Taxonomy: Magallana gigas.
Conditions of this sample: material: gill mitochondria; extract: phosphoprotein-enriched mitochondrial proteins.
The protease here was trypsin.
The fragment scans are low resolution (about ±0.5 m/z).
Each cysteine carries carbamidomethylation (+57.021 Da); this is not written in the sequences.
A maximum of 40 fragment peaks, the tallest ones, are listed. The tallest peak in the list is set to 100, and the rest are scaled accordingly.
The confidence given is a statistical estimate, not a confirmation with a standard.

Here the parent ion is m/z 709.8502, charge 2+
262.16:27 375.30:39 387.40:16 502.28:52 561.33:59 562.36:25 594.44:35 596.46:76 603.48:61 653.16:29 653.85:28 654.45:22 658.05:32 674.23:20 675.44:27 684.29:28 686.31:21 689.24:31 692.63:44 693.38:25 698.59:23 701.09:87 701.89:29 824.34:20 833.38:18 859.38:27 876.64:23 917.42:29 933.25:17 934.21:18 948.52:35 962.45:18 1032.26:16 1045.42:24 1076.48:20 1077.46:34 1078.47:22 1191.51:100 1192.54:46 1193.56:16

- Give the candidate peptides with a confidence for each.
  #1 NIDQDM[Oxidation]ALDIVR | confident, 99%

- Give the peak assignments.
  y3 at 387.40, y4 at 502.28, y10 2+ at 596.46, y11 2+ at 653.16, y6 at 686.31, parent-H2O 2+ at 701.09, y7 at 833.38, b8 at 917.42, y8 at 948.52, b9 at 1032.26, y9 at 1076.48, y10 at 1191.51, y10 iso1 at 1192.54

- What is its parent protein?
  Delta-1-pyrroline-5-carboxylate synthase (A0A8W8IKS0), residues 595 to 606; it is shared, with other genes numbering 2.

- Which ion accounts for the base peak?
  That's y10 at m/z 1191.51, in other words the last 10 residues (DQDMALDIVR), charge 1+.

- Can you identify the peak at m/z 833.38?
  m/z 833.38 = y7; the last 7 residues (MALDIVR), charge 1+.